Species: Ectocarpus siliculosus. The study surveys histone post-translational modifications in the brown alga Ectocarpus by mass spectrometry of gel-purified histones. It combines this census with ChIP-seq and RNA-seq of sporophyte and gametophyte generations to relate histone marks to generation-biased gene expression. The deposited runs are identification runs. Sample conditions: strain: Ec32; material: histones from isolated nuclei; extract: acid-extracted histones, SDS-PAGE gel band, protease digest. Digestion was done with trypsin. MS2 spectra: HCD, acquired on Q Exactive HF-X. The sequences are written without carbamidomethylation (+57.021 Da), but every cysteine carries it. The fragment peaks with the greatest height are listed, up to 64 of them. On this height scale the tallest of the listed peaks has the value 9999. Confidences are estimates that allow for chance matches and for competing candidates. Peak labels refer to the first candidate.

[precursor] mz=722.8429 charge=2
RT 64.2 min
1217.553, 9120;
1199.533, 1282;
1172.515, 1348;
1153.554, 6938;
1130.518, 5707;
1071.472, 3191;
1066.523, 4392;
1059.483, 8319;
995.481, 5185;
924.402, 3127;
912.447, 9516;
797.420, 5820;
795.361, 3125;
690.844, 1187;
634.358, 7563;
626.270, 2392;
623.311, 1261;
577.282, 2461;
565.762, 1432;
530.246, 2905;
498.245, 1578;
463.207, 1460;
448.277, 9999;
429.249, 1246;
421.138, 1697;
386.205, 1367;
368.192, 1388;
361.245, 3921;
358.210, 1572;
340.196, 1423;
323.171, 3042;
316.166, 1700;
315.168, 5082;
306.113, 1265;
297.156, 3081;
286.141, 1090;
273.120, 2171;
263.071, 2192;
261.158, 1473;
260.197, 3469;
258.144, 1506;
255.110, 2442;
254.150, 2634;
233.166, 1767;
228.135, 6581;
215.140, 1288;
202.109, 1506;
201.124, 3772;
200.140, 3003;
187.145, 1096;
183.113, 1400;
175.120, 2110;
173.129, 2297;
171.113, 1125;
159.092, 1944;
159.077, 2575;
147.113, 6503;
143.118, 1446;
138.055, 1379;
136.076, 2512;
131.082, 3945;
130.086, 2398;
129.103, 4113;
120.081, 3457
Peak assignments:
- 129.103: y1-H2O
- 130.086: y1-NH3
- 131.082: internal-SA-CO
- 136.076: imm. Y
- 143.118: internal-GI-CO
- 147.113: y1
- 159.077: internal-SA
- 159.092: imm. W
- 171.113: internal-GI
- 173.129: internal-IS-CO
- 183.113: internal-IS-H2O
- 187.145: internal-TL-CO
- 200.140: a3
- 201.124: internal-IS
- 215.140: internal-TL
- 228.135: b3
- 258.144: internal-GIS
- 260.197: y2
- 263.071: internal-M(+15.99)D
- 297.156: b4-H2O
- 306.113: internal-SAM(+15.99)
- 315.168: b4
- 358.210: a5
- 361.245: y3
- 368.192: b5-H2O
- 386.205: b5
- 421.138: internal-SAM(+15.99)D
- 448.277: y4
- 498.245: y8-CH4SO++
- 530.246: y8++
- 565.762: y9++
- 634.358: y5
- 690.844: parent-CH4SO++
- 797.420: y6
- 912.447: y7
- 995.481: y8-CH4SO
- 1059.483: y8
- 1066.523: y9-CH4SO
- 1130.518: y9
- 1153.554: y10-CH4SO
- 1199.533: y10-H2O
- 1217.553: y10
Candidates, best first: {"GGISAM(+15.99)DYWSTLK": "99%"}
Modifications: oxidation on M6 | Elemental formula: C64H97N15O21S | Error: +0.6 ppm | Matched intensity: 77% | Observed mass: 1443.671 Da | Stretches of unproven order: G1-I3